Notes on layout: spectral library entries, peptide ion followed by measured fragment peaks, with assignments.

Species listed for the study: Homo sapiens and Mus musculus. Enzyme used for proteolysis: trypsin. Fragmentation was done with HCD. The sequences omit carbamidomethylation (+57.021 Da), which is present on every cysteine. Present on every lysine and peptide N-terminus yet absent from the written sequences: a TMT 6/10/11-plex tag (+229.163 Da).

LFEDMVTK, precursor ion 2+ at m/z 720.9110
110.071: 8
120.080: 7 Imm-F
159.091: 4
173.149: 5
175.119: 7
175.156: 5
176.159: 5
188.159: 6
230.149: 3
230.170: 100 whole tag
248.180: 7
315.259: 19 a1
318.146: 3
331.216: 4
343.254: 34 b1
344.212: 3
376.275: 38 y1
392.144: 4 internal FED
440.243: 3
462.329: 3 a2
477.323: 25 y2
489.358: 3
490.324: 11 b2
523.342: 3
563.306: 4
576.389: 11 y3
589.389: 3
591.369: 3 a3
619.365: 12 b3
630.364: 3
652.377: 6
653.371: 2
662.392: 3
681.332: 3
698.900: 7
699.382: 5
707.430: 24 y4
711.907: 7 p-H2O 2+
730.421: 3
734.392: 39 b4
801.453: 3
822.458: 12 y5
828.420: 3
837.430: 3
865.430: 17 b5
877.461: 3
905.480: 3
909.480: 3
933.499: 2
936.502: 3 a6
951.502: 10 y6
964.502: 15 b6
1021.514: 3
1065.544: 7 b7
1083.567: 3
1098.565: 22 y7
1211.659: 8
1212.647: 3
1265.662: 4
1266.650: 4
1268.693: 4
1282.685: 14
1283.688: 38
1286.694: 20
Est. probability: 99%